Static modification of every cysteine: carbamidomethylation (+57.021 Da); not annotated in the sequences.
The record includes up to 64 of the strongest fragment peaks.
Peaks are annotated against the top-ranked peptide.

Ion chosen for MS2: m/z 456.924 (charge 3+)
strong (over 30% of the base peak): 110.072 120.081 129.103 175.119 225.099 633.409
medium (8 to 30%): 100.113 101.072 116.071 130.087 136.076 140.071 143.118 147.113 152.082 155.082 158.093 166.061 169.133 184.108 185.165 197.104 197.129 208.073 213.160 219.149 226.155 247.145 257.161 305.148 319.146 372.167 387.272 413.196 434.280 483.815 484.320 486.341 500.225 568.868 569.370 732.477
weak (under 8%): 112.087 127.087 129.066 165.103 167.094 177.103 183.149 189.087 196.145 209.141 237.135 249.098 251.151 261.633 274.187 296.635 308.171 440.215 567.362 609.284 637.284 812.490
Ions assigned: {"F immonium": 120.081, "H immonium": 110.072, "y1": 175.119, "b2": 225.099, "y5": 633.409, "y4": 486.341, "internal VF": 247.145, "y3": 387.272, "b3": 372.167, "internal VI-CO": 185.165, "b4": 500.225, "Q immonium": 101.072, "internal VF-CO": 219.149, "y1-NH3": 158.093, "y2-NH3": 257.161, "internal VI": 213.160, "y6": 732.477, "a2": 197.104, "internal HFQ": 413.196, "b5++": 319.146, "internal HV": 237.135, "b5": 637.284, "internal HV-CO": 209.141, "y2": 274.187, "R-NH3 immonium": 112.087}
Putative peptide: SHFQHVFVIVR
Match probability: 0.95
Also possible: nothing close
Modified residues: none; Elemental formula: C65H97N19O14; Theoretical neutral mass: 1367.7462 Da; Intensity explained: 56%; Bonds covered: 9 of 10; Protein's organism: Homo sapiens; Neutral mass: 1367.750 Da; Order taken from the database: S1-H2

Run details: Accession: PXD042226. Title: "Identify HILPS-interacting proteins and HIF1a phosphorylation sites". Sample from Homo sapiens. Digested with trypsin. The spectra come from Q Exactive, and fragmentation was by HCD.